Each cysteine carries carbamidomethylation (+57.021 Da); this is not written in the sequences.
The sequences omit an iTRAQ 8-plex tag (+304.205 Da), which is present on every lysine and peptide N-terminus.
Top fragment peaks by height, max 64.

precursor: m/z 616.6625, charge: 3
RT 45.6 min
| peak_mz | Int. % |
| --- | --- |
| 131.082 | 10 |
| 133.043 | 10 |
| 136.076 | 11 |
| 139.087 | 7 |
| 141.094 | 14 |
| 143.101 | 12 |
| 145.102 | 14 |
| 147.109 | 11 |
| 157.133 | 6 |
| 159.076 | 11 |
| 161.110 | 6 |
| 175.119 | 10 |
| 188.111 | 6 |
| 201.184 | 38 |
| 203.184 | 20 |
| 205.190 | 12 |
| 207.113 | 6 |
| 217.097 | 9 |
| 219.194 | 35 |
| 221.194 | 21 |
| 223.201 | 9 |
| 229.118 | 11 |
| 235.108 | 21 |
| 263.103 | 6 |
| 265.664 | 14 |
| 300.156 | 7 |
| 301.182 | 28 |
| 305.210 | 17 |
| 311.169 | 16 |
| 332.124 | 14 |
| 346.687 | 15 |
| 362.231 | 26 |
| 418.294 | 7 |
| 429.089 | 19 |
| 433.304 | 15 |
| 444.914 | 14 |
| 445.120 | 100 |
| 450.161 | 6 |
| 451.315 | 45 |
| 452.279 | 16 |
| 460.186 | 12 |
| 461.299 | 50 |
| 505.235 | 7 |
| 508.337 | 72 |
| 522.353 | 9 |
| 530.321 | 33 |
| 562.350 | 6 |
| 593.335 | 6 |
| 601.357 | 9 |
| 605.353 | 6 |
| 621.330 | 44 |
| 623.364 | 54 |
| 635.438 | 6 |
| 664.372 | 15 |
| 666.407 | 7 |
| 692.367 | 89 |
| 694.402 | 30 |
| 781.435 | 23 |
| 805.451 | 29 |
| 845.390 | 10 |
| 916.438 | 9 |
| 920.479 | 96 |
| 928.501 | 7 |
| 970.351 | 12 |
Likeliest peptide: GVCALDFSADGK
Conf.: confident
Molecular formula: C66[13C]14H130N20[15N]2O25S | Calculated monoisotopic mass: 1846.9709 Da | Mass error: -2.8 ppm | Share of listed intensity explained: 55% | Cleavages seen: 11 of 11 | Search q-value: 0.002 | Precursor neutral mass: 1846.966 Da | Order taken from the database: none
Explained peaks:
  920.48 b6
  692.37 b4
  508.34 y2
  623.36 y3
  461.30 b2
  451.32 y1
  621.33 b3
  694.40 y4
  805.45 b5
  362.23 b1
  781.44 y5
  235.11 internal FS
  305.21 intact tag
  433.30 a2
  664.37 a4
  460.19 internal CALD
  159.08 internal SA
  229.12 internal LD
  133.04 Imm-C(cam)
  131.08 internal SA-CO
  217.10 internal FS-H2O
  928.50 y6
  300.16 internal ALD
  207.11 internal FS-CO
  605.35 y3-H2O
  263.10 internal DF
  593.34 a3

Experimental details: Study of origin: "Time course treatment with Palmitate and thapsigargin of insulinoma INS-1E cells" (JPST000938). Sample species: Rattus rattus. The sample: material: INS-1E insulinoma cells; strain: INS-1E. The sample was digested using trypsin. Spectra from LTQ Orbitrap Velos, fragmentation method HCD.